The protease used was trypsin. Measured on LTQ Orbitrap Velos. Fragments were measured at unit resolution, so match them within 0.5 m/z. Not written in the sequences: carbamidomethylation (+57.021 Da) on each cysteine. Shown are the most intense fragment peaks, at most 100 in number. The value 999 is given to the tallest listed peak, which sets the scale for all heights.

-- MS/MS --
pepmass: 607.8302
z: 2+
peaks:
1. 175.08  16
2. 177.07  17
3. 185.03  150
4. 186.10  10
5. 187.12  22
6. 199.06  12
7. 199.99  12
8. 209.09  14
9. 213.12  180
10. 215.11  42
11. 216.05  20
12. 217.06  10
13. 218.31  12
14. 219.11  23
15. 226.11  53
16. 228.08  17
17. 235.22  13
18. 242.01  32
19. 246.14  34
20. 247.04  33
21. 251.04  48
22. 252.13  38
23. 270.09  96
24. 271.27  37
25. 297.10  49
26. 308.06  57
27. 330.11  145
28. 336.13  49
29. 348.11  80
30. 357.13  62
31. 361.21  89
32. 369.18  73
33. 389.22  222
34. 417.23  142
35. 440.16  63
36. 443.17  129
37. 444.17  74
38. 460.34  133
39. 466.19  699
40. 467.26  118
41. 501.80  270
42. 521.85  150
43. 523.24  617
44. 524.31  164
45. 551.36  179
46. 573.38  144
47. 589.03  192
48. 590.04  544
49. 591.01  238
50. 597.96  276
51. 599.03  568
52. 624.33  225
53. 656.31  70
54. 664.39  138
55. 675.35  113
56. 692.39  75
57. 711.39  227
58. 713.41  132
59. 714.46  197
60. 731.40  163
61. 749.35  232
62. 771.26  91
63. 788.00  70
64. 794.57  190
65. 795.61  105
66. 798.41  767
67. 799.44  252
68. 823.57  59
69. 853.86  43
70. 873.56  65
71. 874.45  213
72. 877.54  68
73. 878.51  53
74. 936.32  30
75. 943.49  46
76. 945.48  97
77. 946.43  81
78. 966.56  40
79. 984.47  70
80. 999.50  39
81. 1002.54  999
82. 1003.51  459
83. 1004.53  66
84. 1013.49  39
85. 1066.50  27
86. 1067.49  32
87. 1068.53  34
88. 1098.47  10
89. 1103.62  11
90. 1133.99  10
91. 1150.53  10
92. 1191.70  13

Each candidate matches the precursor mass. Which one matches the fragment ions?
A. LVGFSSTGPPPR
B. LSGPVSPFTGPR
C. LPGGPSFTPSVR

The answer is A.

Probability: 99%
Fragment annotation: 1002.54 y10, 798.41 y8, 466.19 y4, 523.24 y5, 599.03 p-H2O++, 1003.51 y10 isotope, 501.80 y10++, 799.44 y8 isotope, 749.35 b8, 711.39 y7, 624.33 y6, 389.22 a4, 213.12 b2, 551.36 y11++, 524.31 y5 isotope, 731.40 b8-H2O, 185.03 a2, 417.23 b4, 467.26 y4 isotope, 945.48 y9, 270.09 b3, 692.39 b7, 369.18 y3, 984.47 y10-H2O, 943.49 b10, 175.08 y1